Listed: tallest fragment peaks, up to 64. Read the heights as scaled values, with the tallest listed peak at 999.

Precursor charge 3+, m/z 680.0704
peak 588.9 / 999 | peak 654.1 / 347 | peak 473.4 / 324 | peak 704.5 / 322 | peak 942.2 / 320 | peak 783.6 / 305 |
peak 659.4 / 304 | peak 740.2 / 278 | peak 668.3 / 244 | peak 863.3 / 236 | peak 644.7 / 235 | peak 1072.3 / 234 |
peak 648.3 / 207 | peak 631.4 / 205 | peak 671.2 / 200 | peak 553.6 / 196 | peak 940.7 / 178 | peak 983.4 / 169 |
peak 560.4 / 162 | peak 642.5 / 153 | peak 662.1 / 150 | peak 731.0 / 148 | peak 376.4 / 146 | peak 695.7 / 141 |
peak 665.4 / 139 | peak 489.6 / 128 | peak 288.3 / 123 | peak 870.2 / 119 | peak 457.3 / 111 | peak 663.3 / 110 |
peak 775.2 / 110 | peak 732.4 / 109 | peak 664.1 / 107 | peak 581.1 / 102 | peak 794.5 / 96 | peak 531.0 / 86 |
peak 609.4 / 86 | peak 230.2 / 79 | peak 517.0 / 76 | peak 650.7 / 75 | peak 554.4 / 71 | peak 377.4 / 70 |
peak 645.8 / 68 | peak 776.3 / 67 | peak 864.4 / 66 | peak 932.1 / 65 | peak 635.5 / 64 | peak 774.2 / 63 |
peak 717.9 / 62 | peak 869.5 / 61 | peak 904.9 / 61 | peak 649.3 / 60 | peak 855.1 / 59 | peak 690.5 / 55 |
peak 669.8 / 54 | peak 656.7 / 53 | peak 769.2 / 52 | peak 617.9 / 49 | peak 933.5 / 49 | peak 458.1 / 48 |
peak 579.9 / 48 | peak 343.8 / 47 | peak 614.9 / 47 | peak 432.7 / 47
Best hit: [+229.1629]-VK[+229.1629]LNFDMTASPK[+229.1629] (prob. 0.99)
Chemical formula: C84[13C]12H159N18[15N]3O24S; Calculated mass: 2037.1901 Da; Intensity explained: 30%; From protein: MYND-type zinc finger-containing chromatin reader ZMYND8 (ZMYND8, Q9ULU4); Location: 397-408; Taxon: Homo sapiens; Stretches of unproven order: V1-K2, L3-N4, D6-M7
Peak assignments: 343.8 (b2^2+), 376.4 (y1), 457.3 (b4^2+), 473.4 (y2), 531.0 (b5^2+), 560.4 (y3), 631.4 (y4), 654.1 (b7^2+), 695.7 (b8-H2O^2+), 704.5 (b8^2+), 731.0 (b9-H2O^2+), 732.4 (y5), 740.2 (b9^2+), 783.6 (b10^2+)

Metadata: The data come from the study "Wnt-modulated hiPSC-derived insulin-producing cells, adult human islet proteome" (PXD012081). The sample derives from Homo sapiens. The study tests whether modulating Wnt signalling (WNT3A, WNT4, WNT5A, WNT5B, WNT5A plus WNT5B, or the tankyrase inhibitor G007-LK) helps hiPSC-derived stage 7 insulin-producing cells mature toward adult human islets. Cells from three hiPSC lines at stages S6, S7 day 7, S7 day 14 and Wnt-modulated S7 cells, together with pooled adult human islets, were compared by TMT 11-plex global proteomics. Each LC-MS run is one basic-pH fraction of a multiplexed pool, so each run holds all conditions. Recorded for this sample: run type: fraction series; material: hiPSC-derived pancreatic endocrine cells and adult pancreatic islets (mixed in TMT pool); extract: basic pH reversed-phase peptide fraction. The peptides come from proteins digested with trypsin. Run on Orbitrap Fusion, fragmented with CID. The fragment scans are low resolution (about ±0.5 m/z).